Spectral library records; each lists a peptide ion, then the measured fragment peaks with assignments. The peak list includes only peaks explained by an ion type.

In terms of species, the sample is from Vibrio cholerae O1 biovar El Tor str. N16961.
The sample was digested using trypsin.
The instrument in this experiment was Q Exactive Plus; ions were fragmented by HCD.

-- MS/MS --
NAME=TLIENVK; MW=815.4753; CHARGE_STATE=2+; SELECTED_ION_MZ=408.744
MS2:
129.102 <82> "y1-H2O"
130.086 <28> "y1-NH3"
147.112 <85> "y1"
186.122 <57> "NV-CO internal"
187.143 <999> "a2"
199.180 <50> "LI-CO internal"
214.117 <29> "NV internal"
215.138 <151> "b2"
227.175 <13> "LI internal"
243.133 <57> "IE internal"
244.092 <28> "EN internal"
246.180 <33> "y2"
343.159 <12> "ENV internal"
343.196 <15> "y3-NH3"
357.175 <171> "IEN internal"
360.222 <114> "y3"
456.242 <47> "IENV internal"
471.255 <49> "y4-H2O"
489.264 <174> "y4"
602.348 <662> "y5"
715.430 <68> "y6"
P(correct): 99%

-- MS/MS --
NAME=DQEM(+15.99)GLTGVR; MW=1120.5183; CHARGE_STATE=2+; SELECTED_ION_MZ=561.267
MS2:
101.071 <153> "imm. Q"
158.092 <153> "y1-NH3"
175.119 <999> "y1"
226.082 <212> "b2-H2O"
227.066 <289> "b2-NH3"
244.092 <452> "b2"
331.208 <268> "y3"
432.256 <614> "y4"
545.338 <160> "y5"
602.362 <976> "y6"
685.393 <309> "y7-CH4SO"
749.399 <386> "y7"
814.439 <655> "y8-CH4SO"
878.434 <750> "y8"
P(correct): 99%

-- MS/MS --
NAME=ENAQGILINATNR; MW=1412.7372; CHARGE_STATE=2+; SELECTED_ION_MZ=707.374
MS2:
101.071 <62> "imm. Q"
102.055 <53> "a1"
155.081 <62> "AT-H2O internal"
173.092 <56> "AT internal"
175.118 <105> "y1"
186.087 <45> "NA internal"
200.102 <106> "AQ internal"
216.097 <39> "a2"
226.081 <175> "b2-H2O"
244.092 <161> "b2"
257.123 <43> "AQG internal"
289.160 <33> "y2"
297.118 <263> "b3-H2O"
314.144 <101> "NAQ internal"
315.128 <90> "b3"
390.209 <63> "y3"
425.176 <79> "b4-H2O"
461.244 <100> "y4"
482.196 <231> "b5-H2O"
558.261 <44> "y5-NH3"
575.287 <474> "y5"
595.280 <74> "b6-H2O"
596.268 <91> "b6-NH3"
688.371 <467> "y6"
784.427 <47> "y7-NH3"
801.454 <999> "y7"
914.537 <208> "y8"
954.534 <47> "y9-NH3"
971.558 <796> "y9"
1082.595 <59> "y10-NH3"
1099.617 <212> "y10"
1170.657 <133> "y11"
P(correct): 99%

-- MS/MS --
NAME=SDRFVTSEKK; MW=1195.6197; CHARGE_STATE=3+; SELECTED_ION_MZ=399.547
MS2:
102.055 <138> "imm. E"
112.087 <58> "imm. R-NH3"
120.081 <200> "imm. F"
129.102 <999> "y1-H2O"
130.086 <165> "y1-NH3"
147.112 <238> "y1"
175.071 <44> "a2"
257.196 <60> "y2-H2O"
258.181 <26> "y2-NH3"
275.207 <248> "y2"
296.666 <47> "y5^2"
359.166 <327> "b3"
386.237 <75> "y3-H2O"
404.249 <86> "y3"
478.238 <166> "a4"
491.280 <434> "y4"
506.234 <535> "b4"
555.301 <51> "y9^2"
574.319 <25> "y5-H2O"
577.309 <228> "a5"
592.328 <543> "y5"
605.302 <364> "b5"
P(correct): 99%